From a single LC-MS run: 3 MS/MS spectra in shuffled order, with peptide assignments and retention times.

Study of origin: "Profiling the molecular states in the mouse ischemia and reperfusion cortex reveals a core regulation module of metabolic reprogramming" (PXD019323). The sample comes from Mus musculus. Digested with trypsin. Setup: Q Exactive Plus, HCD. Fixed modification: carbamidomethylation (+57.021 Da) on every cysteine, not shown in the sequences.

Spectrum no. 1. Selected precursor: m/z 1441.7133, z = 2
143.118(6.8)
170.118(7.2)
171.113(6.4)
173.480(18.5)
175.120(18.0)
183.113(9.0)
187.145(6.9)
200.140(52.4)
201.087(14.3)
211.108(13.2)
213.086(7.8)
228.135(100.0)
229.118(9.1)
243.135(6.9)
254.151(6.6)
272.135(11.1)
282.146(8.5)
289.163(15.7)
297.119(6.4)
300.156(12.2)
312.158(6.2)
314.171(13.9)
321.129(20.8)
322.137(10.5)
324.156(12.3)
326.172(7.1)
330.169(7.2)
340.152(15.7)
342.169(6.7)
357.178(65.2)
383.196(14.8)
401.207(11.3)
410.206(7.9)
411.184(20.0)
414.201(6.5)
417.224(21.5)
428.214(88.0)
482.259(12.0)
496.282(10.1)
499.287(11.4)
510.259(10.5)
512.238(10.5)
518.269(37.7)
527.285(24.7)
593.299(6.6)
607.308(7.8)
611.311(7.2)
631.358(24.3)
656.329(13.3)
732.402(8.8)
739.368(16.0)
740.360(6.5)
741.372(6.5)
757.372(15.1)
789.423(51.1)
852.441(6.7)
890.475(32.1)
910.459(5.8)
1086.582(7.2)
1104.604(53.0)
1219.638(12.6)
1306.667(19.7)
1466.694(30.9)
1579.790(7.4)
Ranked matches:
#1 NLEAVETLGSTSTICSDK(hib)TGTLTQNR, probable
Identified fragments:
int AV-CO	143.118
int AV	171.113
y1	175.120
a2	200.140
int EA	201.087
b2-NH3	211.108
b2	228.135
int VE	229.118
int LE	243.135
y2-NH3	272.135
int EAV-H2O	282.146
y2	289.163
int EAV	300.156
int LEA	314.171
int DK(hib)	330.169
b3-NH3	340.152
b3	357.178
int AVET	401.207
b4-H2O	410.206
b4-NH3	411.184
y3	417.224
b4	428.214
a5	499.287
b5-NH3	510.259
y4	518.269
b5	527.285
y5	631.358
b6	656.329
y6	732.402
b7-H2O	739.368
b7	757.372
y7	789.423
b8-H2O	852.441
y8	890.475
b9-NH3	910.459
y9	1104.604
y10	1219.638
y11	1306.667
y12	1466.694
y13	1579.790
Elution time: 32.4 minutes

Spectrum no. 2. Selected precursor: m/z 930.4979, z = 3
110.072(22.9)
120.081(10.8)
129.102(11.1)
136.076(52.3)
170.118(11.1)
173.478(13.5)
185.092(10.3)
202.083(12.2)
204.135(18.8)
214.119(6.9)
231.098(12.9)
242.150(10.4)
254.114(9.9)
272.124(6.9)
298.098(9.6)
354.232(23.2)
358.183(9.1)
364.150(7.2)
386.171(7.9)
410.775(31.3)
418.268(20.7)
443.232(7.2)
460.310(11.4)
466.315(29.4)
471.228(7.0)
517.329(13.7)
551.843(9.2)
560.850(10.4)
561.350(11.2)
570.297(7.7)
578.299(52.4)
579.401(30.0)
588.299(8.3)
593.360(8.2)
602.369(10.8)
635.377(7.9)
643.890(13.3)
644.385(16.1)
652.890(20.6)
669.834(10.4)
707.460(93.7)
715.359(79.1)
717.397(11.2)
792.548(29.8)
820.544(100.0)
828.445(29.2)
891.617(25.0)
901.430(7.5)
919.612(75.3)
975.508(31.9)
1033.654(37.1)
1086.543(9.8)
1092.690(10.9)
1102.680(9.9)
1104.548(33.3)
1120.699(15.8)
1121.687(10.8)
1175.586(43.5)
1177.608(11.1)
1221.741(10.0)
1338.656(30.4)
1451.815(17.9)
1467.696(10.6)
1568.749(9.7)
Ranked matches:
#1 RPLVLQLVNSTTEYAEFLHCK(hib)GK, probable
Identified fragments:
H immonium	110.072
F immonium	120.081
y1-H2O	129.102
Y immonium	136.076
int NS	202.083
y2	204.135
int VN	214.119
int TE	231.098
int LQ	242.150
int HC	298.098
b6 2+	354.232
y5 2+	358.183
int EYA	364.150
b7 2+	410.775
y3	418.268
b8 2+	460.310
b4	466.315
b9 2+	517.329
b10-H2O 2+	551.843
b10 2+	560.850
b10 2+ isotope	561.350
y4	578.299
b5	579.401
y9 2+	588.299
b11-H2O 2+	602.369
b12-H2O 2+	652.890
y10 2+	669.834
b6	707.460
y5	715.359
a7	792.548
b7	820.544
y6	828.445
a8	891.617
b8	919.612
y7	975.508
b9	1033.654
y8-H2O	1086.543
b10-H2O	1102.680
y8	1104.548
y9	1175.586
b20-H2O 2+	1177.608
b11	1221.741
y10	1338.656
b13	1451.815
y11	1467.696
y12	1568.749
Elution time: 44.2 minutes

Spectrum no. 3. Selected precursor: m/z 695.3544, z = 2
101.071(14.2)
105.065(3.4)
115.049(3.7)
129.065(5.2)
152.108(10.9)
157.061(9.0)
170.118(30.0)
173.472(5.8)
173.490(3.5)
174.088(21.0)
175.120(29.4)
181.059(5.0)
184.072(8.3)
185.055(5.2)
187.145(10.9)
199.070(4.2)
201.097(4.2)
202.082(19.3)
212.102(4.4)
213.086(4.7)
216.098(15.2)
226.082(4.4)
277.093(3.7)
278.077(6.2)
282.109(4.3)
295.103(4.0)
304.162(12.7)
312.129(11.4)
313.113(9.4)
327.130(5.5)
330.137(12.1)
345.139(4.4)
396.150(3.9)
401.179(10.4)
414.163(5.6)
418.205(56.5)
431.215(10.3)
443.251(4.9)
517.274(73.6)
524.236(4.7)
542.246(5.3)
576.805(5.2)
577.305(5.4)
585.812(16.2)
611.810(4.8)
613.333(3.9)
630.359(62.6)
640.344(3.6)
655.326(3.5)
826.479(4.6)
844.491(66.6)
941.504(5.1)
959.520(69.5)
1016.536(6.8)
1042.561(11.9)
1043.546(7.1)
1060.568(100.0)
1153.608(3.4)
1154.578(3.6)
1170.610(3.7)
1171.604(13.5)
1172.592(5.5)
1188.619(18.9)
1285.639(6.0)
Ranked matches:
#1 NSQTDK(hib)LVNER, probable
Identified fragments:
Q immonium	101.071
a2	174.088
y1	175.120
b2-H2O	184.072
b2-NH3	185.055
b2	202.082
int SQ	216.098
y2	304.162
b3-H2O	312.129
b3-NH3	313.113
int QTD-H2O	327.130
int QTD	345.139
y3-NH3	401.179
b4-NH3	414.163
y3	418.205
int TDK(hib)	431.215
int DK(hib)L	443.251
y4	517.274
y9-H2O 2+	585.812
y5-NH3	613.333
y5	630.359
y6-H2O	826.479
y6	844.491
y7-H2O	941.504
y7	959.520
y8-H2O	1042.561
y8-NH3	1043.546
y8	1060.568
y9-H2O	1170.610
y9-NH3	1171.604
y9	1188.619
Elution time: 14.1 minutes